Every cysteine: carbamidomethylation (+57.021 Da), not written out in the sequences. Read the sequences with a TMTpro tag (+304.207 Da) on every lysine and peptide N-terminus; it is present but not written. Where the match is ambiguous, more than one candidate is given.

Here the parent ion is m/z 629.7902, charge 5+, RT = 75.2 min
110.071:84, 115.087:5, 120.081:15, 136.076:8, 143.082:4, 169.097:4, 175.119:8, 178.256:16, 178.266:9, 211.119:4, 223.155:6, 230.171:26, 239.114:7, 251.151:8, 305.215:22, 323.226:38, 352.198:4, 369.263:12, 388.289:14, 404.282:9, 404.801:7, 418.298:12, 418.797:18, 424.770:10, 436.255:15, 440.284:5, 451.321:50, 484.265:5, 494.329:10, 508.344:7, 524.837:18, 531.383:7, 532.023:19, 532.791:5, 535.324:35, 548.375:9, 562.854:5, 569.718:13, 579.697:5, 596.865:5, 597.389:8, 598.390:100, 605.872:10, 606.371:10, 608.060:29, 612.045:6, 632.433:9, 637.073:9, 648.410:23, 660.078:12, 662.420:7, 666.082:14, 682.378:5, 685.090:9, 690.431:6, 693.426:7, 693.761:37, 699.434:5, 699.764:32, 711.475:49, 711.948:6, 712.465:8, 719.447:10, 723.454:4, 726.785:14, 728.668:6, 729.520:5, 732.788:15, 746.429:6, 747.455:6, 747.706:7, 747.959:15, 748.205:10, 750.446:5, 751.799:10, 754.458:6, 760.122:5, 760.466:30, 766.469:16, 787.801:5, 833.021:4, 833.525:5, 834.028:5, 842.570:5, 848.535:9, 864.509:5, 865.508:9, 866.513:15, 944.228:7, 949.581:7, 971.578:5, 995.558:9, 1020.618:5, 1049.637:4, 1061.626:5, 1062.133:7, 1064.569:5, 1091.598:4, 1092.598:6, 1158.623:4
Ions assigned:
451.321: y1 +K
598.390: y2 +F
711.475: y3 +L
848.535: y4 +H
424.770: y4^2
949.581: y5 +T
369.263: b1^2 +K
418.797: b2^2 +V
524.837: b4^2 +PD
494.329: b5^3 +K
532.023: b6^3 +L
569.718: b7^3 +L
608.060: b8^3 +D
637.073: b9^3 +S
666.082: b10^3 +S
699.764: b11^3 +T
732.788: b12^3 +V
766.469: b13^3 +T
211.119: int. TH-CO
223.155: int. HL-CO
239.114: int. TH
251.151: int. HL
352.198: int. THL
110.071: imm H
120.081: imm F
305.215: tag ion
Peptide candidates:
1. KVPDKLLDSSTVTHLFK (confidence 0.99)
Modified residues: only the fixed ones; Mass error: +2.6 ppm; Share of listed intensity explained: 46%; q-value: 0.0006; Protein match: Proteasome subunit alpha type-6 (Psma6, Q9QUM9); Position in protein: 55-71; Order taken from the database: P3-D4

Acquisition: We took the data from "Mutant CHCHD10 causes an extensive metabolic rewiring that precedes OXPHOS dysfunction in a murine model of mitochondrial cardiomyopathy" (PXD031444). Sample organism: Mus musculus. Conditions of this sample: material: heart. The proteins were cleaved with trypsin. Instrument: Orbitrap Fusion Lumos (fragmentation by HCD).